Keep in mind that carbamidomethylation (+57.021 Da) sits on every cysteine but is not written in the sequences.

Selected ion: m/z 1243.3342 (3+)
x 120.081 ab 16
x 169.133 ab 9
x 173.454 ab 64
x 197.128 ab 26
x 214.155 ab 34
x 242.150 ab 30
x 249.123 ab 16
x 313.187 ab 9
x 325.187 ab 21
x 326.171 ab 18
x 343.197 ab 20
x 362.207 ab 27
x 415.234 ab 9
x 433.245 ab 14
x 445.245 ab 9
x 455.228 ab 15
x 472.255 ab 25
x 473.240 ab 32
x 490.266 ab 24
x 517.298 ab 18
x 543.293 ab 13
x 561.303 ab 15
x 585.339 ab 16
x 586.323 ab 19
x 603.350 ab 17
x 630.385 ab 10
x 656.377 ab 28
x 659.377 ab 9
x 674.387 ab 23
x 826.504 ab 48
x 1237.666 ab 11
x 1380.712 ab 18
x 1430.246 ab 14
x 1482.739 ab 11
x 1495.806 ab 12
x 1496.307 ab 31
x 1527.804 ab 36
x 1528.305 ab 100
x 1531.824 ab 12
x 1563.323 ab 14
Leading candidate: QITFLAPVVTYVM[Oxidation]TFFAGTGHTAFATLPVIAEVAK
P(correct): 0.60
Also possible: another sequence or form (0.40)
Precursor neutral mass: 3726.981 Da
Assigned peaks:
y(29)²⁺+i	1528.305
y(8)	826.504
y(29)²⁺	1527.804
a(2)	214.155
b(4)-NH3	473.240
y(29)-CH4SO²⁺+i	1496.307
b(2)	242.150
b(6)-H2O	656.377
internal ITF	362.207
internal PV	197.128
b(4)-H2O	472.255
b(4)	490.266
b(6)	674.387
b(3)-H2O	325.187
b(3)	343.197
b(5)-NH3	586.323
y(5)	517.298
b(3)-NH3	326.171
b(5)	603.350
b(5)-H2O	585.339
internal TF	249.123
F immonium	120.081
y(30)²⁺	1563.323
internal TFLA	433.245
y(29)-CH4SO²⁺	1495.806
prec-NH3³⁺	1237.666
y(6)	630.385
internal PV-CO	169.133
internal PVVTYV	659.377

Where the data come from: The study's record names Sulfurospirillum multivorans and Sulfurospirillum cavolei NBRC 109482. Recorded for this sample: material: cells; extract: crude extract, short SDS gel cleanup. Cleaved with trypsin. Tandem mass spectra were obtained on Orbitrap Fusion by means of HCD fragmentation.